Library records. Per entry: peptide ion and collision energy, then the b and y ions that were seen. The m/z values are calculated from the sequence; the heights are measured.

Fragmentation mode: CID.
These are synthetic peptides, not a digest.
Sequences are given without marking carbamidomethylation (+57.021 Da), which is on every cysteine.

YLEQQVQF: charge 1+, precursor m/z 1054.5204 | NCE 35
406.197 <60> (b3)
521.272 <60> (y4)
534.256 <100> (b4)
649.330 <70> (y5)
662.314 <280> (b5)
761.383 <999> (b6)
778.373 <120> (y6)
889.441 <669> (b7)
891.457 <20> (y7)

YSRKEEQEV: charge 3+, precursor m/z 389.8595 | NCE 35
118.086 <20> (y1)
381.187 <30> (y6++)
461.225 <60> (b7++)
502.754 <10> (y8++)
525.746 <999> (b8++)
535.299 <20> (b4)

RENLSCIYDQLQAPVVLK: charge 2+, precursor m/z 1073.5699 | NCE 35
359.265 <60> (y3)
513.278 <40> (b4)
555.386 <280> (y5)
576.261 <10> (b9++)
600.310 <40> (b5)
626.424 <130> (y6)
637.361 <10> (y11++)
640.290 <20> (b10++)
696.832 <30> (b11++)
754.482 <60> (y7)
760.341 <100> (b6)
773.919 <10> (y13++)
796.380 <150> (b13++)
844.907 <40> (b14++)
867.566 <100> (y8)
873.425 <200> (b7)
894.441 <50> (b15++)
943.975 <110> (b16++)
995.625 <539> (y9)
1000.517 <100> (b17++)
1036.488 <220> (b8)
1110.652 <80> (y10)
1151.515 <999> (b9)
1273.715 <100> (y11)
1279.574 <190> (b10)
1386.799 <40> (y12)
1392.658 <270> (b11)
1520.716 <440> (b12)
1546.830 <40> (y13)
1591.753 <989> (b13)
1633.862 <60> (y14)
1688.806 <20> (b14)
1787.875 <180> (b15)
1860.989 <30> (y16)
1886.943 <140> (b16)

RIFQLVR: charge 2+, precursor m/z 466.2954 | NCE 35
175.119 <534> (y1)
270.192 <23> (b2)
273.163 <46> (b4++)
274.187 <23> (y2)
329.705 <46> (b5++)
387.271 <70> (y3)
417.261 <70> (b3)
515.330 <46> (y4)
545.319 <256> (b4)
658.404 <534> (b5)
662.398 <349> (y5)
757.472 <999> (b6)
775.482 <372> (y6)

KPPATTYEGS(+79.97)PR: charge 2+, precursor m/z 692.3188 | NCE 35
226.155 <100> (b2)
272.172 <380> (y2)
394.245 <20> (b4)
444.727 <10> (b8++)
445.176 <20> (y7++)
473.237 <20> (b9++)
495.293 <40> (b5)
496.192 <60> (y4)
531.219 <60> (y9++)
556.737 <30> (b10++)
579.745 <999> (y10++)
596.340 <70> (b6)
605.263 <30> (b11++)
625.234 <140> (y5)
628.271 <819> (y11++)
759.404 <20> (b7)
788.297 <30> (y6)
888.446 <80> (b8)
889.345 <50> (y7)
945.468 <20> (b9)
990.393 <30> (y8)
1061.430 <90> (y9)
1112.466 <40> (b10)
1158.483 <180> (y10)
1209.519 <10> (b11)
1255.535 <20> (y11)

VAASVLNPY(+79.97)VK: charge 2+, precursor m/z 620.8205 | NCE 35
242.150 <40> (b3)
246.181 <20> (y2)
329.182 <70> (b4)
407.199 <10> (y6++)
428.250 <200> (b5)
489.211 <10> (y3)
500.249 <20> (y8++)
535.768 <260> (y9++)
541.334 <290> (b6)
571.286 <30> (y10++)
586.264 <869> (y4)
655.377 <210> (b7)
700.307 <999> (y5)
813.391 <819> (y6)
912.459 <170> (y7)
995.460 <40> (b9)
999.491 <170> (y8)
1070.528 <100> (y9)
1094.528 <80> (b10)

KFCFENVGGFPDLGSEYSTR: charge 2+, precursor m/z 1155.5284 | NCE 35
363.199 <10> (y3)
436.201 <20> (b3)
526.262 <70> (y4)
583.270 <20> (b4)
655.305 <40> (y5)
712.312 <70> (b5)
742.337 <50> (y6)
742.854 <20> (y14++)
799.358 <200> (y7)
826.355 <40> (b6)
864.397 <20> (y16++)
912.442 <719> (y8)
925.424 <210> (b7)
937.931 <20> (y17++)
982.445 <70> (b8)
1017.949 <20> (y18++)
1027.469 <60> (y9)
1039.467 <60> (b9)
1091.481 <180> (y19++)
1124.522 <999> (y10)
1186.535 <340> (b10)
1271.590 <140> (y11)
1283.588 <20> (b11)
1328.612 <220> (y12)
1385.633 <859> (y13)
1398.615 <330> (b12)
1484.702 <150> (y14)
1511.699 <70> (b13)
1568.720 <20> (b14)
1598.745 <170> (y15)
1655.752 <10> (b15)
1727.787 <40> (y16)
1784.795 <50> (b16)
1874.856 <50> (y17)
1947.858 <20> (b17)

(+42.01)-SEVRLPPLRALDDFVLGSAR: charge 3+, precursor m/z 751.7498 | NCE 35
259.092 <11> (b2)
358.161 <22> (b3)
390.210 <43> (y4)
503.294 <65> (y5)
514.262 <119> (b4)
545.822 <54> (b9++)
546.788 <43> (y10++)
581.341 <22> (b10++)
582.306 <11> (y11++)
602.362 <54> (y6)
627.346 <119> (b5)
637.883 <22> (b11++)
660.357 <33> (y12++)
695.396 <999> (b12++)
716.899 <54> (y13++)
724.399 <22> (b6)
752.910 <11> (b13++)
765.425 <33> (y14++)
813.952 <369> (y15++)
826.444 <87> (b14++)
864.457 <478> (y8)
870.494 <196> (y16++)
875.978 <174> (b15++)
932.520 <76> (b16++)
934.536 <54> (b8)
961.031 <22> (b17++)
979.484 <76> (y9)
1004.547 <54> (b18++)
1040.065 <65> (b19++)
1092.568 <33> (y10)
1163.605 <65> (y11)

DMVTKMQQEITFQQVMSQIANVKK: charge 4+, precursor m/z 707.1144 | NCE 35
247.075 <182> (b2)
346.143 <91> (b3)
546.247 <91> (b9++)
687.382 <182> (y12++)
760.916 <182> (y13++)
793.756 <272> (y20+++)
811.440 <999> (y14++)
854.905 <272> (b14++)
867.982 <545> (y15++)
932.503 <363> (y16++)
996.533 <182> (y17++)

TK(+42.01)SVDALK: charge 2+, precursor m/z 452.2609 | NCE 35
147.113 <30> (y1)
260.197 <20> (y2)
272.160 <320> (b2)
273.168 <20> (y5++)
331.234 <140> (y3)
359.193 <70> (b3)
401.737 <60> (y7++)
446.261 <50> (y4)
545.329 <80> (y5)
573.288 <80> (b5)
632.361 <999> (y6)
644.325 <10> (b6)
757.409 <20> (b7)
802.467 <20> (y7)

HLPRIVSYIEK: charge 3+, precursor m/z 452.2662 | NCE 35
147.113 <50> (y1)
251.150 <330> (b2)
252.656 <60> (b4++)
276.155 <30> (y2)
358.732 <20> (b6++)
389.239 <10> (y3)
402.248 <20> (b7++)
483.780 <140> (b8++)
504.304 <30> (b4)
540.322 <200> (b9++)
552.824 <999> (y9++)
604.843 <300> (b10++)
609.366 <340> (y10++)
617.388 <10> (b5)
639.335 <30> (y5)
716.457 <20> (b6)
851.487 <10> (y7)
966.552 <50> (b8)

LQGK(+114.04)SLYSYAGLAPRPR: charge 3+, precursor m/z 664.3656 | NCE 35
214.640 <13> (y3++)
242.150 <310> (b2)
263.166 <27> (y4++)
271.158 <27> (b4++)
272.172 <40> (y2)
298.685 <40> (y5++)
299.171 <94> (b3)
314.674 <27> (b5++)
355.227 <27> (y6++)
371.216 <27> (b6++)
383.738 <54> (y7++)
419.256 <40> (y8++)
428.273 <40> (y3)
452.748 <27> (b7++)
496.264 <40> (b8++)
500.788 <108> (y9++)
525.326 <135> (y4)
541.309 <202> (b4)
544.304 <189> (y10++)
577.796 <67> (b9++)
596.363 <81> (y5)
613.314 <81> (b10++)
625.836 <999> (y11++)
628.341 <229> (b5)
641.825 <27> (b11++)
682.378 <391> (y12++)
698.367 <40> (b12++)
709.447 <40> (y6)
725.894 <864> (y13++)
733.886 <67> (b13++)
741.425 <121> (b6)
766.468 <67> (y7)
782.412 <54> (b14++)
837.505 <54> (y8)
846.963 <229> (y14++)
860.462 <54> (b15++)
904.489 <67> (b7)
908.989 <27> (b16++)
939.503 <148> (y16++)
991.521 <13> (b8)
1000.569 <13> (y9)
1087.601 <13> (y10)
1154.584 <13> (b9)

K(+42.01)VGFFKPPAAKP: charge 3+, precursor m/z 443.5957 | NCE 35
242.150 <310> (y5++)
244.166 <10> (y2)
270.181 <190> (b2)
290.676 <420> (y6++)
315.203 <10> (y3)
327.203 <30> (b3)
354.724 <30> (y7++)
375.221 <40> (b6++)
386.240 <10> (y4)
423.747 <80> (b7++)
428.258 <40> (y8++)
472.274 <20> (b8++)
474.271 <50> (b4)
483.293 <110> (y5)
501.792 <20> (y9++)
530.303 <999> (y10++)
543.311 <80> (b10++)
579.837 <40> (y11++)
580.345 <230> (y6)
607.358 <410> (b11++)
621.340 <140> (b5)
749.434 <100> (b6)
1014.577 <10> (b9)
1085.614 <60> (b10)

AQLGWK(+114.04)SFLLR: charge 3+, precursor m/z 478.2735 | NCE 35
175.119 <30> (y1)
200.103 <240> (b2)
201.147 <30> (y3++)
274.681 <40> (y4++)
288.203 <110> (y2)
313.187 <110> (b3)
318.197 <50> (y5++)
370.208 <20> (b4)
399.716 <150> (b6++)
401.287 <490> (y3)
439.266 <350> (y6++)
443.233 <80> (b7++)
516.767 <40> (b8++)
532.306 <110> (y7++)
548.355 <190> (y4)
556.288 <190> (b5)
560.817 <410> (y8++)
573.309 <50> (b9++)
617.359 <999> (y9++)
629.851 <10> (b10++)
635.388 <400> (y5)
681.388 <30> (y10++)
798.426 <30> (b6)
877.525 <10> (y6)
885.458 <20> (b7)